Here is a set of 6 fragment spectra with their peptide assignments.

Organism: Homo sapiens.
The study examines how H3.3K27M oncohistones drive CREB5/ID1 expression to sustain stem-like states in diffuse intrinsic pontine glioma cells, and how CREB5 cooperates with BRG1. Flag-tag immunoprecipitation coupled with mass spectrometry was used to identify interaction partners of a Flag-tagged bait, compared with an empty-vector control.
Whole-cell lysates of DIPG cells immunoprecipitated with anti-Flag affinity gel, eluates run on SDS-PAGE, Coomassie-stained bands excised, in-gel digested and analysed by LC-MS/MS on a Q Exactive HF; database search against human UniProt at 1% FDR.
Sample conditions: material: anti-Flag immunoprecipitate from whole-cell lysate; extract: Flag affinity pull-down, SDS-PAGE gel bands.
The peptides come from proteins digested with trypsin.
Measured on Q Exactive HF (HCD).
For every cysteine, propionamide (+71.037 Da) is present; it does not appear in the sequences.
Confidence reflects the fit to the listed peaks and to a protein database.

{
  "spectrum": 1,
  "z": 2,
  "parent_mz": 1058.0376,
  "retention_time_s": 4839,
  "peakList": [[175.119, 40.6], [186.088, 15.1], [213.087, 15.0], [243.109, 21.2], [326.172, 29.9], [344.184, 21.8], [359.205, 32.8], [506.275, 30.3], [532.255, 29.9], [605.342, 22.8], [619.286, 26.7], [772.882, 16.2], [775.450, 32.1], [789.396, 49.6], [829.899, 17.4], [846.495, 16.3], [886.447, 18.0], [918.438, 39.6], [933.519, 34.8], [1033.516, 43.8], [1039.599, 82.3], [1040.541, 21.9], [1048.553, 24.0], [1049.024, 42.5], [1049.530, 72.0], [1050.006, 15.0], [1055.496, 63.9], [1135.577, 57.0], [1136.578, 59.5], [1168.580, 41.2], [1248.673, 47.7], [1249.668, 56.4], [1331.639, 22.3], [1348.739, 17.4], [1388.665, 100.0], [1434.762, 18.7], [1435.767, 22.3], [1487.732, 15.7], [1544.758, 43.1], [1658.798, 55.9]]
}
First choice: ETLLNGVGYLHEGLSPMER (firm, 99%)
Formula: C92H147N25O30S
Monoisotopic mass: 2114.0466 Da
Taxon: Homo sapiens
Explained peaks: 175.119 (y_1+ +R); 532.255 (y_4+ +PME); 619.286 (y_5+ +S); 789.396 (y_7+ +GL); 918.438 (y_8+ +E); 1055.496 (y_9+ +H); 1168.580 (y_10+ +L); 1331.639 (y_11+ +Y); 1388.665 (y_12+ +G); 1487.732 (y_13+ +V); 1544.758 (y_14+ +G); 772.882 (y_14++); 1658.798 (y_15+ +N); 829.899 (y_15++); 886.447 (y_16++ +L); 344.184 (b_3+ +ETL); 213.087 (b_2-H2O+); 326.172 (b_3-H2O+); 1049.024 (p-H2O++); 1049.530 (p-H2O++ isotope)

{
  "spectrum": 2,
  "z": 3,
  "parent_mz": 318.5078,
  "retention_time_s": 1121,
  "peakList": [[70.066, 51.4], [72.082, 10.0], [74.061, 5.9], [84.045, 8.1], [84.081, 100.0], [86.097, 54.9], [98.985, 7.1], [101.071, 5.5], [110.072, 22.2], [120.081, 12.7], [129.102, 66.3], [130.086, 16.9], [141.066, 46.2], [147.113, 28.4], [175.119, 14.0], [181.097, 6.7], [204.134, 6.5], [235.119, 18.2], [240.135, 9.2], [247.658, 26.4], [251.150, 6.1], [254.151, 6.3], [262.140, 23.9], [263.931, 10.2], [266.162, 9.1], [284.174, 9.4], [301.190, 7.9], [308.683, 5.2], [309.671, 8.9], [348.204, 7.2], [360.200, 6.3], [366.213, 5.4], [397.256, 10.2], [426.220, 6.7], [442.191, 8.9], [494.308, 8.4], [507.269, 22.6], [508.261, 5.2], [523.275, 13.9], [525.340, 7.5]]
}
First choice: EKSDPHIK (good, 90%)
Formula: C41H68N12O14
Monoisotopic mass: 952.4978 Da
Taxon: Homo sapiens
Explained peaks: 147.113 (y_1+ +K); 74.061 (y_1++); 397.256 (y_3+ +HI); 494.308 (y_4+ +P); 247.658 (y_4++); 129.102 (y_1-H2O+); 130.086 (y_1-NH3+); 240.135 (b_2-H2O+); 442.191 (b_4-H2O+); 348.204 (int. PHI); 70.066 (imm(P)); 84.045 (imm(E-H2O)); 84.081 (imm(K-NH3)); 86.097 (imm(L/I)); 110.072 (imm(H))

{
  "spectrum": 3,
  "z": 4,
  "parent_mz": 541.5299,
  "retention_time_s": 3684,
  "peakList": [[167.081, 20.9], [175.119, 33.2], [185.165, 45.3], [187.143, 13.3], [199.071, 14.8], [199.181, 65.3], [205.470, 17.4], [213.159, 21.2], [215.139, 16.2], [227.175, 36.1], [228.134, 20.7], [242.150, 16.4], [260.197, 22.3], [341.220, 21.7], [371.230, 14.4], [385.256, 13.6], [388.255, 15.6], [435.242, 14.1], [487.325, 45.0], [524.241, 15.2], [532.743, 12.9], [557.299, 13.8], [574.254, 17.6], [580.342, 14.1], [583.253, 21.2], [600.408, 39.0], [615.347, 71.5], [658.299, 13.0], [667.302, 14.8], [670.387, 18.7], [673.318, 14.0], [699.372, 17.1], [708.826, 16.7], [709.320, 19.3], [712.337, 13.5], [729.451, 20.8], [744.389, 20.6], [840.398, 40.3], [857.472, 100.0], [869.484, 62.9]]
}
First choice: ENDVKPDHETPATEIVQLK (good, 90%)
Formula: C93H151N25O34
Monoisotopic mass: 2162.0855 Da
Taxon: Homo sapiens
Explained peaks: 260.197 (y_2+ +LK); 388.255 (y_3+ +Q); 487.325 (y_4+ +V); 600.408 (y_5+ +I); 729.451 (y_6+ +E); 583.253 (b_10++); 667.302 (b_12++ +PA); 371.230 (y_3-NH3+); 574.254 (b_10-H2O++); 658.299 (b_12-H2O++); 708.826 (b_13-H2O++); 709.320 (b_13-NH3++); 341.220 (int. IVQ)

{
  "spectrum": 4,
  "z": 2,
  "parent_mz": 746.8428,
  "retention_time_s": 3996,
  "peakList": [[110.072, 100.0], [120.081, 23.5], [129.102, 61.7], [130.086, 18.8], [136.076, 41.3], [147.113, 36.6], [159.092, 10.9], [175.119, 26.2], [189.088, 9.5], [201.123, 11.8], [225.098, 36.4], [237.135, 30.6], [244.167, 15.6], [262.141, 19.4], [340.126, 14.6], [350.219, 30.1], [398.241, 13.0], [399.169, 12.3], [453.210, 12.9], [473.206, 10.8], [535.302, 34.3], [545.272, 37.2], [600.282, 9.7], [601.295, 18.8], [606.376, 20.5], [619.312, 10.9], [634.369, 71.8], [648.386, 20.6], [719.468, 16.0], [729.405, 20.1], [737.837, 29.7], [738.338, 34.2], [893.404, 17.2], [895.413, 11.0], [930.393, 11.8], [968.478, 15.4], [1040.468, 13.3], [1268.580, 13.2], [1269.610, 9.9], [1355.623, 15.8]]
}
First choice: HSDLFSSSSPWDK (firm, 99%)
Formula: C66H93N17O23
Monoisotopic mass: 1491.6630 Da
Explained peaks: 147.113 (y_1+ +K); 262.141 (y_2+ +D); 545.272 (y_4+ +PW); 893.404 (y_8+); 1040.468 (y_9+ +F); 1268.580 (y_11+ +DL); 1355.623 (y_12+ +S); 225.098 (b_2+ +HS); 340.126 (b_3+ +D); 453.210 (b_4+ +L); 600.282 (b_5+ +F); 129.102 (y_1-H2O+); 130.086 (y_1-NH3+); 930.393 (b_9-H2O+); 737.837 (p-H2O++); 399.169 (int. PWD); 110.072 (imm(H)); 120.081 (imm(F)); 159.092 (imm(W)); 738.338 (p-H2O++ isotope)

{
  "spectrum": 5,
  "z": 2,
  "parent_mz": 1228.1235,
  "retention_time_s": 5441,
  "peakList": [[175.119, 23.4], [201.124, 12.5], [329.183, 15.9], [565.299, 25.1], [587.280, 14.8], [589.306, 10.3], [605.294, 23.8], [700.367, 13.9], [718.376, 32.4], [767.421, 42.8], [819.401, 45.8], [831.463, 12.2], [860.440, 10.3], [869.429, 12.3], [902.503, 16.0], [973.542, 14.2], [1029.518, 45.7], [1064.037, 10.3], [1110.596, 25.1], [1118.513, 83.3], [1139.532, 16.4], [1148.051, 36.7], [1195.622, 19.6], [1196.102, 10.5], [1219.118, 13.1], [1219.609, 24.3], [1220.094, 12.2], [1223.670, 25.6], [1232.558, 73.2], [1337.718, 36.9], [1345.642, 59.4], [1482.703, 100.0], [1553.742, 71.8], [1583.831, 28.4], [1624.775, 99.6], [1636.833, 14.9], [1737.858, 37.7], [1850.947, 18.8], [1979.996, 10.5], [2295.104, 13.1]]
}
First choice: SLQFELIAAHLNPSDTEEWVR (firm, 99%)
Formula: C110H167N29O35
Monoisotopic mass: 2454.2179 Da
Taxon: Homo sapiens
Explained peaks: 175.119 (y_1+ +R); 589.306 (y_4+ +EWV); 819.401 (y_6+ +TE); 1118.513 (y_9+ +PSD); 1232.558 (y_10+ +N); 1345.642 (y_11+ +L); 1482.703 (y_12+ +H); 1553.742 (y_13+ +A); 1624.775 (y_14+ +A); 1850.947 (y_16+ +LI); 1979.996 (y_17+ +E); 1064.037 (y_18++ +F); 201.124 (b_2+ +SL); 329.183 (b_3+ +Q); 605.294 (b_5+ +FE); 718.376 (b_6+ +L); 831.463 (b_7+ +I); 902.503 (b_8+ +A); 973.542 (b_9+ +A); 1110.596 (b_10+ +H); 1223.670 (b_11+ +L); 1337.718 (b_12+ +N); 1636.833 (b_15+ +PSD); 587.280 (b_5-H2O+); 700.367 (b_6-H2O+); 860.440 (b_16-H2O++); 1219.118 (p-H2O++); 1219.609 (p-NH3++)

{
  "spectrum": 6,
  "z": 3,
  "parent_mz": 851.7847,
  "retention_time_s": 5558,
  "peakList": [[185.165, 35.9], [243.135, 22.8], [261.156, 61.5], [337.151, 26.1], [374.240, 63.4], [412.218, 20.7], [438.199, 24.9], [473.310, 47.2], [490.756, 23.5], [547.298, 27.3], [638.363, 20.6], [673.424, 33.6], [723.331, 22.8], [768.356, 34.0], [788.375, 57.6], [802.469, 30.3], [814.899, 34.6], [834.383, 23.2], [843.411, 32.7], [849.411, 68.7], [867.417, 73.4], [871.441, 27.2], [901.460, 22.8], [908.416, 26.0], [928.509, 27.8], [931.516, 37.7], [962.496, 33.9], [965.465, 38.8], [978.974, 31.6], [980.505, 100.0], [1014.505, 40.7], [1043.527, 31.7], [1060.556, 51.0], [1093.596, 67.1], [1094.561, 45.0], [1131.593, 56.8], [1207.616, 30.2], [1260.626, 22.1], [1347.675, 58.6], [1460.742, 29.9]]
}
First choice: EPQTPTNVIILSEAEEESLVLNK (firm, 99%)
Formula: C111H185N27O41
Monoisotopic mass: 2552.3221 Da
Taxon: Homo sapiens
Explained peaks: 261.156 (y_2+ +NK); 374.240 (y_3+ +L); 473.310 (y_4+ +V); 673.424 (y_6+ +SL); 802.469 (y_7+ +E); 931.516 (y_8+ +E); 1060.556 (y_9+ +E); 1131.593 (y_10+ +A); 1260.626 (y_11+ +E); 1347.675 (y_12+ +S); 1460.742 (y_13+ +L); 768.356 (b_7+); 867.417 (b_8+ +V); 980.505 (b_9+ +I); 1093.596 (b_10+ +I); 1043.527 (y_9-NH3+); 337.151 (b_3-H2O+); 438.199 (b_4-H2O+); 849.411 (b_8-H2O+); 962.496 (b_9-H2O+); 412.218 (int. PTNV)